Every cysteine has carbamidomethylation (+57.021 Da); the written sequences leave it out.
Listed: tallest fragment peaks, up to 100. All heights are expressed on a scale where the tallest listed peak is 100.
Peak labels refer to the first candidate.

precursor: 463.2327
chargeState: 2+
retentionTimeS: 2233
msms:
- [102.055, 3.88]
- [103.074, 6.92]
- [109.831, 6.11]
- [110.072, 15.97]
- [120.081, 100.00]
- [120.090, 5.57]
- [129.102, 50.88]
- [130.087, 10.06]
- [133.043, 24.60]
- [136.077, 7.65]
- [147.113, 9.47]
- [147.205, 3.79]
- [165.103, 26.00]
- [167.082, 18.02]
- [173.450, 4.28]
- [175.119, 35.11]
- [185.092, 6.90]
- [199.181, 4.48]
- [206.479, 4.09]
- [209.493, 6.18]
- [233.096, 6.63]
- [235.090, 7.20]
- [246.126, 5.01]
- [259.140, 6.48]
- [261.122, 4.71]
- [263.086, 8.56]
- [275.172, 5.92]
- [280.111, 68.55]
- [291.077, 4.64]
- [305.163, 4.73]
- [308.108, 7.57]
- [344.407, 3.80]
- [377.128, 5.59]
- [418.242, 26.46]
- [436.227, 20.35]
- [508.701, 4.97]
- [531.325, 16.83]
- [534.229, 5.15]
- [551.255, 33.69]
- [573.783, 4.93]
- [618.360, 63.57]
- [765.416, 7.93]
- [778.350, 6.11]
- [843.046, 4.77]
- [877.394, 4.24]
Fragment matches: y1 +R 175.119, y4 +AAT 418.242, y5 +L 531.325, y6 +S 618.360, y7 +F 765.416, b2 +CF 308.108, y2-NH3 259.140, b3-H2O 377.128, a1 133.043, a2 280.111, imm(F) 120.081
Candidate sequences: {"CFSLAATR": "99%"}
Modified residues: only the fixed ones
Chemical formula: C39H64N12O12S
Intensity explained: 53%
Bonds covered: 5 of 7
Protein: Tropomodulin-3 (TMOD3, Q9NYL9)
Species: Homo sapiens
Observed mass: 924.451 Da

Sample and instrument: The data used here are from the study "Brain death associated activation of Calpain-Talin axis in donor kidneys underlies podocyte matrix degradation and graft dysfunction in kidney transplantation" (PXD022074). Taxonomy: Homo sapiens. Proteolytic enzyme: trypsin. MS used: Q Exactive HF.